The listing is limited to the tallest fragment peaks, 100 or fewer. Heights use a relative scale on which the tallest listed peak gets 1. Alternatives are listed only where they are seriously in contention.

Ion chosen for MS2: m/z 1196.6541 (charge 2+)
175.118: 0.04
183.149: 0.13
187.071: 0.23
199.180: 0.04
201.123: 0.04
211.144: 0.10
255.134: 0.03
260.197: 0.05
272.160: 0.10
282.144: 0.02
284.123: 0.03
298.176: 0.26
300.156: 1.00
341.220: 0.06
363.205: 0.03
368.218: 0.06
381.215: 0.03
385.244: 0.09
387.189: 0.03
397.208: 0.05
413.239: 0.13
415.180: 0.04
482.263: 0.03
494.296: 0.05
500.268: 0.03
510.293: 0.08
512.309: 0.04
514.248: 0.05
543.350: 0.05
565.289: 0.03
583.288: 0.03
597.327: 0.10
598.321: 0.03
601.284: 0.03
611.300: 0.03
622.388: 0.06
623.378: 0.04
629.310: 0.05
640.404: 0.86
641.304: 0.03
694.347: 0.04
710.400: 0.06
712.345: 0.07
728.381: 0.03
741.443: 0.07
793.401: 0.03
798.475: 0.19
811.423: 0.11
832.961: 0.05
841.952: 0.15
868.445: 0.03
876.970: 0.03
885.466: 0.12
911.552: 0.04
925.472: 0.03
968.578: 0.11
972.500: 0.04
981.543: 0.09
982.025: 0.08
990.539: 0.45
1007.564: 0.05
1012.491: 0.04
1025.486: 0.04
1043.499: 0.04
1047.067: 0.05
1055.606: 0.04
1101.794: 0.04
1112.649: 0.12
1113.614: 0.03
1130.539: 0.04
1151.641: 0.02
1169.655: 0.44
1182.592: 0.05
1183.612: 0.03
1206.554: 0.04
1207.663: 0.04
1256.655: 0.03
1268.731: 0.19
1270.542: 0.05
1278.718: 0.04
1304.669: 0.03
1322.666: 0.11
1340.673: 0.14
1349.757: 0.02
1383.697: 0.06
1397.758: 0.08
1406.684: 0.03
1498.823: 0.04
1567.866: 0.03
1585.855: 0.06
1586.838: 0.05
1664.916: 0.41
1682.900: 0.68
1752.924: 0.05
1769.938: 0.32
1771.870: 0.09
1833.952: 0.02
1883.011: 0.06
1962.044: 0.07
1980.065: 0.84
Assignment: GELIPISPSTEVGGSGIGTPPSVLK, probability 0.99
Formula: C106H178N26O36; Protein: Myb-related protein B (MYBL2, P10244); Location: 387-411; Protein's organism: Homo sapiens; Precursor neutral mass: 2391.294 Da
Peak labels: int. IP-CO (183.149), b2 (187.071), int. IS (201.123), int. IP (211.144), y2 (260.197), a3 (272.160), b3-H2O (282.144), int. PIS (298.176), b3 (300.156), int. PPSV (381.215), a4 (385.244), int. TEVG (387.189), b4 (413.239), int. PSTE (415.180), int. PISPS (482.263), int. PPSVL (494.296), b5 (510.293), int. PSTEV (514.248), y5 (543.350), y6-H2O (622.388), b6 (623.378), y6 (640.404), b7 (710.400), y7 (741.443), y8 (798.475), y18^2 (841.952), y19^2 (885.466), y9 (911.552), y10 (968.578), y21-H2O^2 (981.543), y21-NH3^2 (982.025), y21^2 (990.539), y22^2 (1047.067), y11 (1055.606), y13-H2O (1151.641), y13 (1169.655), y14 (1268.731), y15 (1397.758), y16 (1498.823), y17 (1585.855), y18 (1682.900), b19 (1752.924), y19 (1769.938), y20 (1883.011), y21-H2O (1962.044), y21 (1980.065)

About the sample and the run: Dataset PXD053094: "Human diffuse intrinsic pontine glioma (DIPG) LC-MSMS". The origin of the sample is Homo sapiens. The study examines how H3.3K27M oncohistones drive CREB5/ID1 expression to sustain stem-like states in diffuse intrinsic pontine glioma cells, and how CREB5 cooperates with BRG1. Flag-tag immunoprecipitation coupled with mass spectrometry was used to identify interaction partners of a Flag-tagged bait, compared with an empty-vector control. The sample: material: anti-Flag immunoprecipitate from whole-cell lysate; extract: Flag affinity pull-down, SDS-PAGE gel bands. The proteins were cleaved with trypsin. Acquisition: HCD on Q Exactive HF.